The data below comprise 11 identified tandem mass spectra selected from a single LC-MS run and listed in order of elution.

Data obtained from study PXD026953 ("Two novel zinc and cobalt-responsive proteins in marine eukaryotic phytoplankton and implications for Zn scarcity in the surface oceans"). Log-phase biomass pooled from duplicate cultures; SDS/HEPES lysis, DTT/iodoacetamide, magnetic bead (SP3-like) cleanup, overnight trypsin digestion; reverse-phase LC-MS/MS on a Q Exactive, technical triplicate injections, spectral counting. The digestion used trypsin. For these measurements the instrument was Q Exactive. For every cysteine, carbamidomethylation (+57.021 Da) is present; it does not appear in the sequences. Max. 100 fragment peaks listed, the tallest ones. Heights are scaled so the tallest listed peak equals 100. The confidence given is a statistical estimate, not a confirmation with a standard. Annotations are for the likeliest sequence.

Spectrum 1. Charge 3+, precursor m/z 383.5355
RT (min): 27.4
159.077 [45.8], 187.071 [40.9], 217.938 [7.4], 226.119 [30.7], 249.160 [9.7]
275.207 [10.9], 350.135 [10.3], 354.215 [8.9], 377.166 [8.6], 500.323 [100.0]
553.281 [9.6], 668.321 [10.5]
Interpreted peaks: y2 +KK (275.207), y4 +PQ (500.323), b2 +GE (187.071), a2 (159.077), int. PQ (226.119), int. GEY (350.135), int. PQK (354.215)
Best hit: GEGEYIPQKK
Posterior probability: 90%
Not ruled out: none close
Calculated mass: 1147.5873 Da; Precursor mass error: -2.3 ppm; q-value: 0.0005

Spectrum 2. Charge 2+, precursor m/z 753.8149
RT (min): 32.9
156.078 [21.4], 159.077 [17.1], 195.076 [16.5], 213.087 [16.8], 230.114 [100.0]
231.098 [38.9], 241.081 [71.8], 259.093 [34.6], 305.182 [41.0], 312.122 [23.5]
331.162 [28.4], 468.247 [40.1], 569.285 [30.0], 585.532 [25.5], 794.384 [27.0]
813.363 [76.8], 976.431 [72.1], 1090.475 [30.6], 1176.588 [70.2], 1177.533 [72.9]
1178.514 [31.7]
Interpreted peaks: y3 +GTK (305.182), y4 +Y (468.247), y5 +T (569.285), y7 +DE (813.363), y8 +Y (976.431), y9 +N (1090.475), b2 +EE (259.093), b2-H2O (241.081), b3-H2O (312.122), a2 (231.098), int. AS (159.077)
Best hit: EEASNYDETYGTK
Posterior probability: 99%
Not ruled out: none close
Calculated mass: 1505.6158 Da; Precursor mass error: -0.4 ppm; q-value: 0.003

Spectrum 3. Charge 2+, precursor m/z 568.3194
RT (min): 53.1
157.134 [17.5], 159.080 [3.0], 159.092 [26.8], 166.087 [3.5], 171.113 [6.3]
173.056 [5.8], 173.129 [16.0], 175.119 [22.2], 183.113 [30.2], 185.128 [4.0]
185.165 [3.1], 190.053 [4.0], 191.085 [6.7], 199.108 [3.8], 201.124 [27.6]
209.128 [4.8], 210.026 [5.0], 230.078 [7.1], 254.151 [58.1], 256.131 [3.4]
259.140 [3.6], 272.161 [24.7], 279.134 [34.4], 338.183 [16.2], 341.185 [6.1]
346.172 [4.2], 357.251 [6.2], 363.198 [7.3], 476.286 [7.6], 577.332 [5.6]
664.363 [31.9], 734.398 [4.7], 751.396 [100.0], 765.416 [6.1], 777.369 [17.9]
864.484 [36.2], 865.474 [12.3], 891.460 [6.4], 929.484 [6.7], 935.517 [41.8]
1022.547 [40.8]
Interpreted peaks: y1 +R (175.119), y3 +ST (363.198), y4 +I (476.286), y5 +T (577.332), y6 +S (664.363), y7 +S (751.396), y8 +L (864.484), y9 +A (935.517), y10 +S (1022.547), b2 +IS (201.124), b3 +A (272.161), y2-NH3 (259.140), y3-NH3 (346.172), b2-H2O (183.113), b3-H2O (254.151), a2 (173.129), int. AL-CO (157.134), int. AL (185.128)
Best hit: ISALSSTISTR
Posterior probability: 99%
Not ruled out: none close
Calculated mass: 1134.6245 Da; Precursor mass error: -0.2 ppm; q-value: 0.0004

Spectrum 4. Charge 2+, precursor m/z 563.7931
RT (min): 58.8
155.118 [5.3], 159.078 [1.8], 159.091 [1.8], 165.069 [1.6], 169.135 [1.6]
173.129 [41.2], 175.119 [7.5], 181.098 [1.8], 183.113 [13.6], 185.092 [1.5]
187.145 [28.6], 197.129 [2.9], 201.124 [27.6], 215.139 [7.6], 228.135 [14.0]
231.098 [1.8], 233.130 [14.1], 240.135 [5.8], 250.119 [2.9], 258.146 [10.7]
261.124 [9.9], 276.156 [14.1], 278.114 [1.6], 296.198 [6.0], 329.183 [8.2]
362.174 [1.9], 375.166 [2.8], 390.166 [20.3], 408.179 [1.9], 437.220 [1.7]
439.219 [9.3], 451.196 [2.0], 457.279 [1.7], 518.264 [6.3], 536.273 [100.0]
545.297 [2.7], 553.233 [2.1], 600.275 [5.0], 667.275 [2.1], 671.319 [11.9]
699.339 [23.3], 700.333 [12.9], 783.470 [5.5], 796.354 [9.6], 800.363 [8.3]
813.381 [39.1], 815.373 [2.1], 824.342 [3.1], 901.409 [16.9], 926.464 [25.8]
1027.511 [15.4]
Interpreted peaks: y2 +EK (276.156), y3 +Y (439.219), y4 +P (536.273), y5 +Y (699.339), y6 +N (813.381), y7 +I (926.464), y8 +T (1027.511), b2 +VT (201.124), y2-H2O (258.146), y4-H2O (518.264), y6-NH3 (796.354), b2-H2O (183.113), b3-H2O (296.198), a2 (173.129), int. TI-CO (187.145), int. TI-H2O (197.129), int. TI (215.139), int. IN (228.135), int. YP-CO (233.130), int. NY-CO (250.119), int. YP (261.124), int. NY (278.114), int. TIN (329.183), int. NYP (375.166), int. PYE (390.166), int. YPYE (553.233)
Best hit: VTINYPYEK
Posterior probability: 99%
Not ruled out: none close
Calculated mass: 1125.5706 Da; Precursor mass error: +0.9 ppm; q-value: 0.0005

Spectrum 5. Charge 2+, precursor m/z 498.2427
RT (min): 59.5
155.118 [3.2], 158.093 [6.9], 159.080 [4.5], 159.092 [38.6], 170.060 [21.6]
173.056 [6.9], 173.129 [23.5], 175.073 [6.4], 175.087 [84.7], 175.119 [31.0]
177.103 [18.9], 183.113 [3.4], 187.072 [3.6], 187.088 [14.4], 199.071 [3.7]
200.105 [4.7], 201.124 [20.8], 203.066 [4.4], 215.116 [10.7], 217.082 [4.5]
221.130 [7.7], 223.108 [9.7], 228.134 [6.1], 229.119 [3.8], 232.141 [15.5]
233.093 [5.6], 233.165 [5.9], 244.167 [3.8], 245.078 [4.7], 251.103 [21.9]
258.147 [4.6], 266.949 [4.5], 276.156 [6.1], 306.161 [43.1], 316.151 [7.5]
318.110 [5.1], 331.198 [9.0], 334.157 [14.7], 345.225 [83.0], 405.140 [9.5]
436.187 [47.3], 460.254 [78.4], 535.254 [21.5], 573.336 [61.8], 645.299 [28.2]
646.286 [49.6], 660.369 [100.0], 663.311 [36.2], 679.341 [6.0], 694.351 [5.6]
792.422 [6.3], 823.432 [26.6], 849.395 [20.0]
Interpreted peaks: y1 +R (175.119), y2 +G (232.141), y3 +L (345.225), y4 +D (460.254), y5 +I (573.336), y6 +S (660.369), y7 +Y (823.432), b2 +GD (173.056), y1-NH3 (158.093), y2-NH3 (215.116), b3-H2O (318.110), b4-H2O (405.140), int. SI-CO (173.129), int. SI-H2O (183.113), int. SI (201.124), int. YS-CO (223.108), int. ID (229.119), int. YS-H2O (233.093), int. YS (251.103), int. SID (316.151)
Best hit: GDYSIDLGR
Posterior probability: 99%
Not ruled out: none close
Calculated mass: 994.4720 Da; Precursor mass error: -1.1 ppm; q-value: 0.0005

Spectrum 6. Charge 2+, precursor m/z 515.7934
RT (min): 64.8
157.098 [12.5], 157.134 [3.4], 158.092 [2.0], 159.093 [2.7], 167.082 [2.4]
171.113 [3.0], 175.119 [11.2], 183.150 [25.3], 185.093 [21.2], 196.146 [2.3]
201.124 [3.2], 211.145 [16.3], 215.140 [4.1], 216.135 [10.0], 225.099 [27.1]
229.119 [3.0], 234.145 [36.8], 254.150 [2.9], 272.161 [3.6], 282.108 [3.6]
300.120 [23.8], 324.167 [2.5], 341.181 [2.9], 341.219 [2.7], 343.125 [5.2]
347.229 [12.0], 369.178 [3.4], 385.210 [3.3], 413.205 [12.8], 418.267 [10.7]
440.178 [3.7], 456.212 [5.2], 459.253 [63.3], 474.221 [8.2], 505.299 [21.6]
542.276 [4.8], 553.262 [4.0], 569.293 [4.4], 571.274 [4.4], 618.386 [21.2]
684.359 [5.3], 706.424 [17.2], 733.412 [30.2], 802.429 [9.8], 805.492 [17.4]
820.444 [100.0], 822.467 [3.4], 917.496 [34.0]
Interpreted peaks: y2 +SK (234.145), y3 +L (347.229), y4 +A (418.267), y5 +S (505.299), y6 +L (618.386), y7 +D (733.412), y8 +S (820.444), y9 +P (917.496), y9^2 (459.253), b2 +LP (211.145), b4 +SD (413.205), b7 +LSA (684.359), y2-H2O (216.135), y8-H2O (802.429), a2 (183.150), a4 (385.210), int. PS-CO (157.098), int. PS-H2O (167.082), int. PS (185.093), int. LS (201.124), int. DL (229.119), int. LSA-H2O (254.150), int. LSA (272.161), int. PSD-H2O (282.108), int. PSD (300.120), int. PSDLSA (571.274)
Best hit: LPSDLSALSK
Posterior probability: 99%
Not ruled out: none close
Calculated mass: 1029.5706 Da; Precursor mass error: +1.6 ppm; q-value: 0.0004

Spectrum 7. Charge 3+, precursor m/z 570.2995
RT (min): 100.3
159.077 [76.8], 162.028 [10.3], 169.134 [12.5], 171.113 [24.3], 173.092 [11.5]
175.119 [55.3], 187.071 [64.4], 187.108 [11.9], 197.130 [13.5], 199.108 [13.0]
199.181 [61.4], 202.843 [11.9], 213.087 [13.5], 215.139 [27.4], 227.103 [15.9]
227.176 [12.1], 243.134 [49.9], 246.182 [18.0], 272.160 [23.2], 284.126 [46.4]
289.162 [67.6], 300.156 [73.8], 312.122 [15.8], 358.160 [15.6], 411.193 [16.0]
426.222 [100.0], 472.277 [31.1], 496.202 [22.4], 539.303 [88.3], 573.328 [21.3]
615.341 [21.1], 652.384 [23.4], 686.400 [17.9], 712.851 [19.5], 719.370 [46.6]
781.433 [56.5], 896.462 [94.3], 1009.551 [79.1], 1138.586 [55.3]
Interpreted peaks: y1 +R (175.119), y2 +N (289.162), y3 +H (426.222), y4 +L (539.303), y5 +I (652.384), y6 +E (781.433), y7 +D (896.462), y8 +L (1009.551), y9 +E (1138.586), y12^2 +GEL (719.370), b2 +SA (159.077), b3 +I (272.160), int. IG (171.113), int. GE (187.071), int. IL-CO (199.181), int. EL-CO (215.139), int. IL (227.176), int. EL (243.134), int. IGE (300.156), int. ELD (358.160)
Best hit: SAIGELELDEILHNR
Posterior probability: 99%
Not ruled out: none close
Calculated mass: 1707.8792 Da; Precursor mass error: -1.5 ppm; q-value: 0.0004

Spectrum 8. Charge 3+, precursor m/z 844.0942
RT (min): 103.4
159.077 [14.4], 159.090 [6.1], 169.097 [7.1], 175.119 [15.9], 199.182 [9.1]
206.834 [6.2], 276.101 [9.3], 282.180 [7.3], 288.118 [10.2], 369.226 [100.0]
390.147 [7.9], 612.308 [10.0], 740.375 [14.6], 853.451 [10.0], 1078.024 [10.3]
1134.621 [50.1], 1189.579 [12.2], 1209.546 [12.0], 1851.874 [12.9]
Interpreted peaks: y1 +R (175.119), y3 +PP (369.226), y6 +AGD (612.308), y7 +Q (740.375), y8 +L (853.451), y11 +PAI (1134.621), b2 +SA (159.077), b3 +E (288.118), int. PA (169.097), int. LPA (282.180), int. QNM(+15.99) (390.147)
Best hit: SAEYSATAIQNM(+15.99)LPAILQAGDPPR
Posterior probability: 90%
Not ruled out: none close
Calculated mass: 2529.2533 Da; Precursor mass error: +2.9 ppm; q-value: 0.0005

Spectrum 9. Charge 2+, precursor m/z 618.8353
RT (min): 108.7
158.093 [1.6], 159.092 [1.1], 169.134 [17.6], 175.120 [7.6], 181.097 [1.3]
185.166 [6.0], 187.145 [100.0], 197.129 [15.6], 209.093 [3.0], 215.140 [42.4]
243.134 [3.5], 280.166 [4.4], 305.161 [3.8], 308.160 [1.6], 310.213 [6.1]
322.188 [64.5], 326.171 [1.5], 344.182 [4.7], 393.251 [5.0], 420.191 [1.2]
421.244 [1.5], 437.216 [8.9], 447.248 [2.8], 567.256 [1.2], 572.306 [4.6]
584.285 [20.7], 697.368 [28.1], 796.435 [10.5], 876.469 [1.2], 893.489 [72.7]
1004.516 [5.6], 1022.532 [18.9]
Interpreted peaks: y1 +R (175.120), y2 +F (322.188), y3 +D (437.216), y4 +F (584.285), y5 +I (697.368), y6 +V (796.435), y7 +P (893.489), y7^2 (447.248), y8 +E (1022.532), b2 +TL (215.140), b3 +E (344.182), y1-NH3 (158.093), y2-NH3 (305.161), y3-NH3 (420.191), y4-NH3 (567.256), y7-NH3 (876.469), y8-H2O (1004.516), b2-H2O (197.129), b3-H2O (326.171), a2 (187.145), int. LE (243.134), int. PVI (310.213), int. PVIFD (572.306)
Best hit: TLEPVIFDFR
Posterior probability: 99%
Not ruled out: none close
Calculated mass: 1235.6550 Da; Precursor mass error: +0.8 ppm; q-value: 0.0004

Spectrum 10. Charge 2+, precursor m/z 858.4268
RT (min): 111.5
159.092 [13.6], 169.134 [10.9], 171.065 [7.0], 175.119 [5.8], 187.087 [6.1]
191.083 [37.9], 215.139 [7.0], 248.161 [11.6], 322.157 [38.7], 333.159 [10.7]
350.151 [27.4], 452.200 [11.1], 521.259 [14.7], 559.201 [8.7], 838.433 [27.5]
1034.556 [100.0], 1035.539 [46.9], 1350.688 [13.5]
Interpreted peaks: y2 +TK (248.161), y5 +ASD (521.259), y8 +GFI (838.433), y10 +PV (1034.556), b2 +YW (350.151), a2 (322.157), int. QGF (333.159), immonium W (159.092)
Best hit: YWQGFPVGFIASDTK
Posterior probability: 90%
Not ruled out: none close
Calculated mass: 1714.8355 Da; Precursor mass error: +2.1 ppm; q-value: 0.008

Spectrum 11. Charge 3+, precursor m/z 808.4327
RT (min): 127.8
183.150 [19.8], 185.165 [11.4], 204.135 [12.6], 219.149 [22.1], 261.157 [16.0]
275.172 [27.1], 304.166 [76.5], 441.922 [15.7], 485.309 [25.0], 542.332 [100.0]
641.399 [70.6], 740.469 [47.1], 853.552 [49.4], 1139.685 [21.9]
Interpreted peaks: y2 +GK (204.135), y3 +A (275.172), y5 +PI (485.309), y6 +G (542.332), y7 +V (641.399), y8 +V (740.469), y9 +L (853.552), b3 +GVF (304.166)
Best hit: GVFISPYSTEFDNILVVGPIAGK
Posterior probability: 90%
Not ruled out: none close
Calculated mass: 2422.2784 Da; Precursor mass error: -0.9 ppm; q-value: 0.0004